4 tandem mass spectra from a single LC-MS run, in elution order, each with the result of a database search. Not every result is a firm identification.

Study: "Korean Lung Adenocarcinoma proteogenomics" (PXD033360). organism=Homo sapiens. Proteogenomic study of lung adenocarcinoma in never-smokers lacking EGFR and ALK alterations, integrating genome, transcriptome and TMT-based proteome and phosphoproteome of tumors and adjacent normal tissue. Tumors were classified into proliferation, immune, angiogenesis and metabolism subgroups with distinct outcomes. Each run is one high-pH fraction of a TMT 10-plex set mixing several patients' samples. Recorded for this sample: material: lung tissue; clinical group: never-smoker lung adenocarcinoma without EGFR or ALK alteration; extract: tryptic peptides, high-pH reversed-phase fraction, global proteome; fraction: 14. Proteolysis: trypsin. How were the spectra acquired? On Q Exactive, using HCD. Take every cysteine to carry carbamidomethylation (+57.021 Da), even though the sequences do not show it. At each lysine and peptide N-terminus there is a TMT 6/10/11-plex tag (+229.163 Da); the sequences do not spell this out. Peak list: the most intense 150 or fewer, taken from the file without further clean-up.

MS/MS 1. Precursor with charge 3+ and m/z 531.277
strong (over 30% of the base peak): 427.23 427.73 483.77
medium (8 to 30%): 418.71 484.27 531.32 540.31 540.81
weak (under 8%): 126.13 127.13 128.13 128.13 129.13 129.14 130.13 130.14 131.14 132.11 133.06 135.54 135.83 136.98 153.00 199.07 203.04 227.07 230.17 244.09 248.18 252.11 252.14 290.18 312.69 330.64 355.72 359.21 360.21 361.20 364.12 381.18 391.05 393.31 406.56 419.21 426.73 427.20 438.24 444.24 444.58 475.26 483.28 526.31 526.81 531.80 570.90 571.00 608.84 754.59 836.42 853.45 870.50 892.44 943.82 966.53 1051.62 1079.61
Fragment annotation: 133.06 [y1+], 312.69 [b3++], 853.45 [b5+], 427.23 [b5++], 966.53 [b6+], 483.77 [b6++], 1079.61 [b7+], 540.31 [b7++], 608.84 [b8++], 244.09 [y2-H2O+], 361.20 [b4-NH3++], 836.42 [b5-NH3+], 418.71 [b5-NH3++], 475.26 [b6-NH3++], 1051.62 [a7+], 252.11 [int HN], 230.17 [whole tag], 126.13 [reporter ion], 127.13 [reporter ion], 128.13 [reporter ion], 128.13 [reporter ion], 129.13 [reporter ion], 129.14 [reporter ion], 130.13 [reporter ion], 130.14 [reporter ion], 131.14 [reporter ion], 419.21 [b5-NH3++ isotope], 427.73 [b5++ isotope], 484.27 [b6++ isotope], 540.81 [b7++ isotope]
Best hit: RTHNDIIHNEN (prob. 0.98)
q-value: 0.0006
Protein match: Ezrin (EZR, P15311)
Order taken from the database: R1-H3, N4-D5, N9-E10

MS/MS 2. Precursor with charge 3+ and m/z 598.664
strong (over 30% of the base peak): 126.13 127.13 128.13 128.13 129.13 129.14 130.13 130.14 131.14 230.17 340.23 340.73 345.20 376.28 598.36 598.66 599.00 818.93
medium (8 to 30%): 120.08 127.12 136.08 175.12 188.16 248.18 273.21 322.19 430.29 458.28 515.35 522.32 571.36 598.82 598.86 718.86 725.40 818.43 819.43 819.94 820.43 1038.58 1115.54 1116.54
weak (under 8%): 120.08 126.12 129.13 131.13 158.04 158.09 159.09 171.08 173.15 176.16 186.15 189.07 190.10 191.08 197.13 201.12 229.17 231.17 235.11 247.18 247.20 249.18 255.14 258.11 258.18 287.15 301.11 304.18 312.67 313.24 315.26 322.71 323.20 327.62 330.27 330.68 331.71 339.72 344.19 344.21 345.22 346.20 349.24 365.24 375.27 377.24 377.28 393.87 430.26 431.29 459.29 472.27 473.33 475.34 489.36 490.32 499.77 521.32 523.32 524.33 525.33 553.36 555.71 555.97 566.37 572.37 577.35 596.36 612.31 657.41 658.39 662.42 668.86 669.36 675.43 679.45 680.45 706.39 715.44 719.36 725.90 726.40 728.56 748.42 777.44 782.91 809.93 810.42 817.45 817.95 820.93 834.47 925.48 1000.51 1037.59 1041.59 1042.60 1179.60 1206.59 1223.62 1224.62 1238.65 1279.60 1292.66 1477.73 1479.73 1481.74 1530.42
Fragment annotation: 376.28 [y1+], 679.45 [y3+], 340.23 [y3++], 1223.62 [y9+], 612.31 [y9++], 668.86 [y10++], 725.40 [y11++], 345.20 [b1+], 458.28 [b2+], 571.36 [b3+], 658.39 [b4+], 1000.51 [b8+], 1115.54 [b9+], 515.35 [y2-NH3+], 258.18 [y2-NH3++], 662.42 [y3-NH3+], 331.71 [y3-NH3++], 777.44 [y4-NH3+], 834.47 [y5-NH3+], 1206.59 [y9-NH3+], 553.36 [b3-H2O+], 925.48 [b7-H2O+], 430.29 [a2+], 598.66 [parent+++], 201.12 [int IS], 304.18 [int FR], 120.08 [F immonium], 230.17 [whole tag], 126.12 [reporter ion], 126.13 [reporter ion], 127.12 [reporter ion], 127.13 [reporter ion], 128.13 [reporter ion], 128.13 [reporter ion], 129.13 [reporter ion], 129.13 [reporter ion], 129.14 [reporter ion], 130.13 [reporter ion], 130.14 [reporter ion], 131.13 [reporter ion], 131.14 [reporter ion], 231.17 [whole tag isotope], 340.73 [y3++ isotope], 346.20 [b1+ isotope], 377.28 [y1+ isotope], 431.29 [a2+ isotope], 459.29 [b2+ isotope], 572.37 [b3+ isotope], 599.00 [parent+++ isotope], 669.36 [y10++ isotope], 680.45 [y3+ isotope], 725.90 [y11++ isotope], 726.40 [y11++ 2nd isotope], 1116.54 [b9+ isotope], 1224.62 [y9+ isotope]
Best hit: DIISD[-18.0106]TSGDFRK (prob. 0.50) / DIISDTS[-18.0106]GDFRK (prob. 0.30) / DIISDT[-18.0106]SGDFRK (prob. 0.05)
The doubt is over which residue is modified.

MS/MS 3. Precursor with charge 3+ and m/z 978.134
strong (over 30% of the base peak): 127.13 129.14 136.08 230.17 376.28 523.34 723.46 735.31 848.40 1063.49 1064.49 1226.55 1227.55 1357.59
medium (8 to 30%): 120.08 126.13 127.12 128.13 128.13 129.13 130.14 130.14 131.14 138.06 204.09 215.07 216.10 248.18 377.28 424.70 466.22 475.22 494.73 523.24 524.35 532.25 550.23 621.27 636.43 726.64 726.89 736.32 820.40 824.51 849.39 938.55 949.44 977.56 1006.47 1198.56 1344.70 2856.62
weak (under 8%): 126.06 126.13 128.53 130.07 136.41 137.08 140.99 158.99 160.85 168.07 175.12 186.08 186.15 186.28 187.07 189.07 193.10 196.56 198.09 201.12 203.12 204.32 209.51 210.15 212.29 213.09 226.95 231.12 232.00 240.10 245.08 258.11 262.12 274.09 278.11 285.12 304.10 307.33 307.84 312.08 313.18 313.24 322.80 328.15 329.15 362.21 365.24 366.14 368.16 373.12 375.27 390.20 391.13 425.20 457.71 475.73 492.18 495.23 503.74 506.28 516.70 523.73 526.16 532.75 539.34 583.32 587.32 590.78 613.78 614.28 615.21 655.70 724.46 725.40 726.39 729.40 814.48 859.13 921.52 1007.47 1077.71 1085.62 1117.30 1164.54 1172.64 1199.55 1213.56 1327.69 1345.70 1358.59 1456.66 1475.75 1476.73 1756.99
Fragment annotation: 376.28 [y1+], 523.34 [y2+], 636.43 [y3+], 723.46 [y4+], 824.51 [y5+], 938.55 [y6+], 1085.62 [y7+], 1172.64 [y8+], 1344.70 [y10+], 1475.75 [y11+], 390.20 [b1+], 550.23 [b2+], 621.27 [b3+], 735.31 [b4+], 848.40 [b5+], 949.44 [b6+], 1006.47 [b7+], 1063.49 [b8+], 1226.55 [b9+], 1357.59 [b10+], 1456.66 [b11+], 921.52 [y6-NH3+], 362.21 [a1+], 820.40 [a5+], 1198.56 [a9+], 189.07 [int MG], 198.09 [int NT-H2O], 201.12 [int SL], 203.12 [int MV-CO], 216.10 [int NT], 231.12 [int MV], 262.12 [int FN], 278.11 [int GGY], 304.10 [int MGD], 391.13 [int MGDS], 120.08 [F immonium], 136.08 [Y immonium], 230.17 [whole tag], 126.13 [reporter ion], 126.13 [reporter ion], 127.12 [reporter ion], 127.13 [reporter ion], 128.13 [reporter ion], 128.13 [reporter ion], 129.13 [reporter ion], 129.14 [reporter ion], 130.14 [reporter ion], 130.14 [reporter ion], 131.14 [reporter ion], 137.08 [Y immonium isotope], 377.28 [y1+ isotope], 524.35 [y2+ isotope], 724.46 [y4+ isotope], 736.32 [b4+ isotope], 849.39 [b5+ isotope], 1007.47 [b7+ isotope], 1064.49 [b8+ isotope], 1227.55 [b9+ isotope], 1345.70 [y10+ isotope], 1358.59 [b10+ isotope]
Best hit: CCANLTGGYMVMGDSFNTSLFK selected as M+1 (prob. 0.99)
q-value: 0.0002
Protein match: Protein transport protein Sec23B (SEC23B, Q15437)
Order taken from the database: G13-D14

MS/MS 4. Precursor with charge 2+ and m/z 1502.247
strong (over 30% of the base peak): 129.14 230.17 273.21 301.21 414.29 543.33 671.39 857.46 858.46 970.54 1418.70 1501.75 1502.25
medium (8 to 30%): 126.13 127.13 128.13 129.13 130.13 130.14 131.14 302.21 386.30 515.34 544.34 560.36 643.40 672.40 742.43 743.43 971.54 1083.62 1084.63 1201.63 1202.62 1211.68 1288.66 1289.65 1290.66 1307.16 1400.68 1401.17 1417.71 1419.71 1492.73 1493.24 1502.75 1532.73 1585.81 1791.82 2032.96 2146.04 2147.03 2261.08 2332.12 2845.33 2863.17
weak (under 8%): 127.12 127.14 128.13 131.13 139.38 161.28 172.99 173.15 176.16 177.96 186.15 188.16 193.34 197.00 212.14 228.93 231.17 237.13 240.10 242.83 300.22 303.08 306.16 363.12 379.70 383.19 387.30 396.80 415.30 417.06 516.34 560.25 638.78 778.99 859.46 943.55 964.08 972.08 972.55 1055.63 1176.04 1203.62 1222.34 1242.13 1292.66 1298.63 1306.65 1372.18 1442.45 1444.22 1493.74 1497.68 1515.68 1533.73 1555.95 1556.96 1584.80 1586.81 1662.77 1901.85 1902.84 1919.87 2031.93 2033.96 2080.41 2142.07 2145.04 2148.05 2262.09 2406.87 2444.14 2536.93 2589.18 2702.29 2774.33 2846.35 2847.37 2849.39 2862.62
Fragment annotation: 1201.63 [y11+], 1288.66 [y12+], 1417.71 [y13+], 1532.73 [y14+], 1919.87 [y17+], 2032.96 [y18+], 2146.04 [y19+], 2261.08 [y20+], 2332.12 [y21+], 2589.18 [y23+], 2702.29 [y24+], 301.21 [b1+], 414.29 [b2+], 543.33 [b3+], 671.39 [b4+], 742.43 [b5+], 857.46 [b6+], 970.54 [b7+], 1083.62 [b8+], 1585.81 [b12+], 2142.07 [b17+], 1242.13 [b20++], 1306.65 [b21++], 1372.18 [b22++], 1400.68 [b23++], 1515.68 [y14-NH3+], 1901.85 [y17-H2O+], 273.21 [a1+], 386.30 [a2+], 515.34 [a3+], 643.40 [a4+], 1055.63 [a8+], 1492.73 [parent-H2O++], 1501.75 [parent++], 230.17 [whole tag], 126.13 [reporter ion], 127.12 [reporter ion], 127.13 [reporter ion], 127.14 [reporter ion], 128.13 [reporter ion], 128.13 [reporter ion], 129.13 [reporter ion], 129.14 [reporter ion], 130.13 [reporter ion], 130.14 [reporter ion], 131.13 [reporter ion], 131.14 [reporter ion], 231.17 [whole tag isotope], 302.21 [b1+ isotope], 387.30 [a2+ isotope], 415.30 [b2+ isotope], 516.34 [a3+ isotope], 544.34 [b3+ isotope], 672.40 [b4+ isotope], 743.43 [b5+ isotope], 858.46 [b6+ isotope], 859.46 [b6+ 2nd isotope], 971.54 [b7+ isotope], 972.55 [b7+ 2nd isotope], 1084.63 [b8+ isotope], 1202.62 [y11+ isotope], 1203.62 [y11+ 2nd isotope], 1289.65 [y12+ isotope], 1290.66 [y12+ 2nd isotope], 1307.16 [b21++ isotope], 1401.17 [b23++ isotope], 1418.70 [y13+ isotope], 1419.71 [y13+ 2nd isotope], 1493.24 [parent-H2O++ isotope], 1493.74 [parent-H2O++ 2nd isotope], 1502.25 [parent++ isotope], 1502.75 [parent++ 2nd isotope], 1533.73 [y14+ isotope], 1586.81 [b12+ isotope], 2033.96 [y18+ isotope], 2147.03 [y19+ isotope], 2262.09 [y20+ isotope]
Best hit: AIEQADLLQ[+0.9840]EEDESPRSVLEEMGLA selected as M+1 (prob. 0.85)
Protein match: AP-1 complex subunit sigma-1A (AP1S1, P61966)
Order taken from the database: Q9-E11, P15-S17, V18-E20, L24-A25